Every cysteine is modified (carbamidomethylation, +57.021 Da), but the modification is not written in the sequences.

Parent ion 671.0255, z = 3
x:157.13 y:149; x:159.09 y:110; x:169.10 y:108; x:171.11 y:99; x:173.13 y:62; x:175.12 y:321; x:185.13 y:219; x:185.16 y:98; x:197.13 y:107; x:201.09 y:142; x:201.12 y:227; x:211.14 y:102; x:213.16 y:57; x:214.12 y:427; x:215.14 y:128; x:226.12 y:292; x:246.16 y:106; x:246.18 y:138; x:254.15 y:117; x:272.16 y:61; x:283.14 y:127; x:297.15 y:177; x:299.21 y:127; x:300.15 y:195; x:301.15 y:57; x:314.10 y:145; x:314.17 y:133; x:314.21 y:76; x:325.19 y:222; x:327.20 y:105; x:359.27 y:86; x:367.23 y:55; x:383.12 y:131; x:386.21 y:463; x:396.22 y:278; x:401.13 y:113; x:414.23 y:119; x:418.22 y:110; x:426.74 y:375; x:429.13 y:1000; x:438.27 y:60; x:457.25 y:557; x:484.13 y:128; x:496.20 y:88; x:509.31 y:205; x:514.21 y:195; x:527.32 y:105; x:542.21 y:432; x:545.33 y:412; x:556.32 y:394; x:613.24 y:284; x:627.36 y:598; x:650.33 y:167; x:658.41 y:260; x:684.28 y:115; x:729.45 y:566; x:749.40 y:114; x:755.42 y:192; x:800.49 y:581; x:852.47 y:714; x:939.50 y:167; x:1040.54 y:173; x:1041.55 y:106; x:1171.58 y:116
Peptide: AAALSILAEMTSPQAVAPNR
Est. probability: 99%
Also possible: none in contention
PTMs: none
Molecular formula: C86H147N25O28S
Monoisotopic mass: 2010.0568 Da
Intensity explained: 45%
Bonds covered: 14 of 19
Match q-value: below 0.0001
Source protein: Orotidine 5'-phosphate decarboxylase (pyrF, Q5LND3)
Location: 220-239
Organism: Ruegeria pomeroyi
Residues the ladder does not order: L7-E9, P18-N19
Matched peaks: y1 175.12, b3 214.12, internal-ALS-18 254.15, internal-ALS 272.16, internal-APN 283.14, internal-PQA 297.15, a4 299.21, internal-LAE 314.17, internal-LSI 314.21, b4 327.20, y3 386.21, b5-18 396.22, b5 414.23, y8-17(2+) 418.22, y8(2+) 426.74, y4 457.25, b6-18 509.31, b6 527.32, y5 556.32, y6 627.36, y7 755.42, y8 852.47, y9 939.50, y10 1040.54, y11 1171.58

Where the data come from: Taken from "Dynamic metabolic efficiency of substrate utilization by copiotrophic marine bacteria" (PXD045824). The study's record names Alteromonas macleodii and Ruegeria pomeroyi DSS-3. Conditions of this sample: strain: DSS-3; material: cells; medium: acetate. Digestion: trypsin. The instrument used was Orbitrap Fusion.